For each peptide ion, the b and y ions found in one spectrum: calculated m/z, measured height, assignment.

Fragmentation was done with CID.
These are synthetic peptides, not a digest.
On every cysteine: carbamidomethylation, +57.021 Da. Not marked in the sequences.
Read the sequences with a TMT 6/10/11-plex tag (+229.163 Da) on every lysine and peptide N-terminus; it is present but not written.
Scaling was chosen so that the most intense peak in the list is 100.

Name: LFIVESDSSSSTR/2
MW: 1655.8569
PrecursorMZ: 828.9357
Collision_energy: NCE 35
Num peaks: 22
343.254 29 b1
363.199 2 y3
370.164 2 y7^2+
413.680 12 y8^2+
450.231 2 y4
490.323 37 b2
537.263 5 y5
584.278 5 y11^2+
603.407 37 b3
624.295 100 y6
702.475 27 b4
739.322 7 y7
831.518 5 b5
918.550 7 b6
955.396 22 y9
1033.577 56 b7
1054.465 34 y10
1120.609 2 b8
1167.549 20 y11
1294.673 7 b10
1314.617 27 y12
1482.753 5 b12

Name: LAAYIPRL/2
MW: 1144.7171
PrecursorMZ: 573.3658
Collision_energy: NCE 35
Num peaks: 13
288.203 2 y2
343.254 88 b1
385.256 27 y3
414.291 51 b2
485.328 46 b3
498.340 11 y4
507.819 16 b7^2+
648.392 88 b4
661.403 22 y5
732.440 31 y6
761.476 100 b5
803.477 73 y7
858.529 3 b6

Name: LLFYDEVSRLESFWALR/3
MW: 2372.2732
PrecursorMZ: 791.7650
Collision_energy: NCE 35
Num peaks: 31
288.203 1 y2
343.254 15 b1
359.240 4 y3
456.338 16 b2
545.319 5 y4
589.327 4 y9^2+
603.407 15 b3
632.844 3 y10^2+
676.874 20 b9^2+
682.378 35 y11^2+
692.388 7 y5
733.416 7 b10^2+
746.899 100 y12^2+
766.470 9 b4
779.420 28 y6
797.938 9 b11^2+
804.412 3 y13^2+
841.454 9 b12^2+
881.497 81 b5
885.944 9 y14^2+
908.462 15 y7
914.988 13 b13^2+
959.478 23 y15^2+
1008.027 25 b14^2+
1010.540 28 b6
1016.020 49 y16^2+
1021.547 17 y8
1043.546 56 b15^2+
1100.088 31 b16^2+
1109.608 87 b7
1196.640 3 b8

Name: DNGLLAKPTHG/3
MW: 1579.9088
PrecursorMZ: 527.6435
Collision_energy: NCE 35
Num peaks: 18
213.098 8 y2
314.146 2 y3
345.197 3 b1
384.732 4 y5^2+
411.199 23 y4
420.250 6 y6^2+
459.240 1 b2
476.793 3 y7^2+
516.262 6 b3
585.866 100 b7^2+
618.867 2 y10^2+
629.346 11 b4
634.392 2 b8^2+
684.916 28 b9^2+
742.430 6 b5
768.457 3 y5
813.467 3 b6
839.494 3 y6